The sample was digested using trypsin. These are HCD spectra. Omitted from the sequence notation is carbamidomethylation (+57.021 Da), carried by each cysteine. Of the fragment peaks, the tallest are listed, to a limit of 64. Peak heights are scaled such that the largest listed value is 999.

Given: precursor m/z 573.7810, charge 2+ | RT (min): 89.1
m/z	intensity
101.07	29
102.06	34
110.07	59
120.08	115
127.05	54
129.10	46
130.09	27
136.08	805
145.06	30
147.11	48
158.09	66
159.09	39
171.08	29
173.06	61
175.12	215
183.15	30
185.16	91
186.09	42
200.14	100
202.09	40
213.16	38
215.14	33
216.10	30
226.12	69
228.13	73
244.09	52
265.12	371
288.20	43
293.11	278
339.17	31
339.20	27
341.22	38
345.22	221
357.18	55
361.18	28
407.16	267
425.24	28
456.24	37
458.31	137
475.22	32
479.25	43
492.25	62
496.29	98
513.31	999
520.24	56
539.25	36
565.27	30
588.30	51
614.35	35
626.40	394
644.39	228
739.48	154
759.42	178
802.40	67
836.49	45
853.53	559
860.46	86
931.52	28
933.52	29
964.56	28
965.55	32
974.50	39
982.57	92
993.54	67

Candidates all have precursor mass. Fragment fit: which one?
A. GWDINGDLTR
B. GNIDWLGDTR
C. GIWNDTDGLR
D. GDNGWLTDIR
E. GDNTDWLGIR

It's E: GDNTDWLGIR. Per candidate, the matched b and y ions number 1 for A, 1 for B, 3 for C, 5 for D and 9 for E.

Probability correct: 99%
Assignments: 145.06 a2+, 158.09 y1-NH3+, 159.09 Imm-W, 173.06 b2+, 175.12 y1+, 288.20 y2+, 345.22 y3+, 458.31 y4+, 565.27 precursor-NH3++, 644.39 y5+, 759.42 y6+, 860.46 y7+, 974.50 y8+